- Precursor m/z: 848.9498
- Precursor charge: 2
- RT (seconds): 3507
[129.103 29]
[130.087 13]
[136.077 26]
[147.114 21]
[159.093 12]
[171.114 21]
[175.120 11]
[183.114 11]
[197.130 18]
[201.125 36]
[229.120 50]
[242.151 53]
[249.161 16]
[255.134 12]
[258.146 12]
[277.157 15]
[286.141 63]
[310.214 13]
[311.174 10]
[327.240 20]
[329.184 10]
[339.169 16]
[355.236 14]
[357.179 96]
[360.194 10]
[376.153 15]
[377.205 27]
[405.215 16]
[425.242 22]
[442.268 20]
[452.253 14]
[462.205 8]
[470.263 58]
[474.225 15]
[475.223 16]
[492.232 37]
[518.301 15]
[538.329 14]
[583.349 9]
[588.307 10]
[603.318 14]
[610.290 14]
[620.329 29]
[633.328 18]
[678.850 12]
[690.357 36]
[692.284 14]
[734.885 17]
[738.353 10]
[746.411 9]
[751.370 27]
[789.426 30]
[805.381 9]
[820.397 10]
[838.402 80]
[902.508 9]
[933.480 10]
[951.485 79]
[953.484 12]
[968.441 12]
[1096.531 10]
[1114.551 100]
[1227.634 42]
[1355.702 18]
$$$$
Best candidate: IDLGALYLSMKDTEK
Match confidence: 99%
Molecular formula: C75H125N17O25S; Precursor mass error: +5.7 ppm; Bonds covered: 11 of 14; Source protein: Pleckstrin (PLEK, P08567); Protein positions: 124-138; Order not fixed by the main ion series: I1-D2, G4-A5, T13-E14
What each peak is: 147.114 y(1) +K; 377.205 y(3) +TE; 492.232 y(4) +D; 620.329 y(5) +K; 751.370 y(6) +M; 838.402 y(7) +S; 951.485 y(8) +L; 1114.551 y(9) +Y; 1227.634 y(10) +L; 1355.702 y(12) +GA; 229.120 b(2) +ID; 470.263 b(5) +LGA; 583.349 b(6) +L; 746.411 b(7) +Y; 129.103 y(1)-H2O; 130.087 y(1)-NH3; 258.146 y(2)-H2O; 474.225 y(4)-H2O; 820.397 y(7)-H2O; 933.480 y(8)-H2O; 1096.531 y(9)-H2O; 452.253 b(5)-H2O; 201.125 a(2); 442.268 a(5); 171.114 internal LG; 242.151 internal LGA; 249.161 internal LY-CO; 277.157 internal LY; 286.141 internal DLG; 355.236 internal LGAL; 357.179 internal DLGA; 405.215 internal GALY; 462.205 internal SMKD; 136.077 immonium Y

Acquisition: Sample source (organism): Homo sapiens. Ion dissociation was performed by HCD.